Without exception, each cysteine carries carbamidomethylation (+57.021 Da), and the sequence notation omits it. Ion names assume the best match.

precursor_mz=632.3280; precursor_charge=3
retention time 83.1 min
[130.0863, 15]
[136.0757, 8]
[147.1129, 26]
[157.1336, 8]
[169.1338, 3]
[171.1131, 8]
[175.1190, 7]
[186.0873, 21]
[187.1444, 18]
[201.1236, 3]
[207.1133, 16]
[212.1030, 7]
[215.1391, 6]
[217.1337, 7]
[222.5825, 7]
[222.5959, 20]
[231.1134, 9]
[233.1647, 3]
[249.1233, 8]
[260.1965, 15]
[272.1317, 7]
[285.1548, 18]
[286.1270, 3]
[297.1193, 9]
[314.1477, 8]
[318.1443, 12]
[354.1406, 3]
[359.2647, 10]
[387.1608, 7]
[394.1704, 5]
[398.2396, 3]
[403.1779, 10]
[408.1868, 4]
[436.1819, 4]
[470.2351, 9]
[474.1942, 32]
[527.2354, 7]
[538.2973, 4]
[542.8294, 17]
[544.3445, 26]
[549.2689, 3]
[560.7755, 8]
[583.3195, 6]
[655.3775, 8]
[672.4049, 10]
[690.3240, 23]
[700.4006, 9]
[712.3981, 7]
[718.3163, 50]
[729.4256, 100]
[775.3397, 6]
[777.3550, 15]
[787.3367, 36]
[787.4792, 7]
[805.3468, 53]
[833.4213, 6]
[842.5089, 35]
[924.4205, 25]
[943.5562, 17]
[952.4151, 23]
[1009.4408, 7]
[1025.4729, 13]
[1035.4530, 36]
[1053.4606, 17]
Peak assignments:
147.1129: y1
260.1965: y2
359.2647: y3
544.3445: y5
672.4049: y6
729.4256: y7
842.5089: y8
943.5562: y9
272.1317: b2
387.1608: b3
474.1942: b4
286.1270: b5²⁺
718.3163: b6
805.3468: b7
403.1779: b7²⁺
952.4151: b8
1053.4606: b9
527.2354: b9²⁺
130.0863: y1-NH3
655.3775: y6-NH3
712.3981: y7-NH3
787.3367: b7-H2O
394.1704: b7-H2O²⁺
1035.4530: b9-H2O
690.3240: a6
777.3550: a7
924.4205: a8
1025.4729: a9
171.1131: internal LG
186.0873: internal GQ
187.1444: internal TL-CO
215.1391: internal TL
231.1134: internal FT-H2O
249.1233: internal FT
285.1548: internal GQV
314.1477: internal QGQ
398.2396: internal GQVI
Top candidate: DRDSPFSFTLGQGQVIK
Match confidence: very high
PTMs: none
Calculated monoisotopic mass: 1893.9585 Da
Mass error: +1.9 ppm
Matched intensity: 78%
Protein's organism: Cajanus cajan
Observed mass: 1893.962 Da
Order not fixed by the main ion series: D1-R2, G13-Q14

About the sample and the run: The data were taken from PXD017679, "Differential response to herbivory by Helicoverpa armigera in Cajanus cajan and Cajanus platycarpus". The sample derives from Cajanus cajan. Experimental condition: material: leaf. The enzyme used for digestion was trypsin. MS instrument: Q Exactive HF.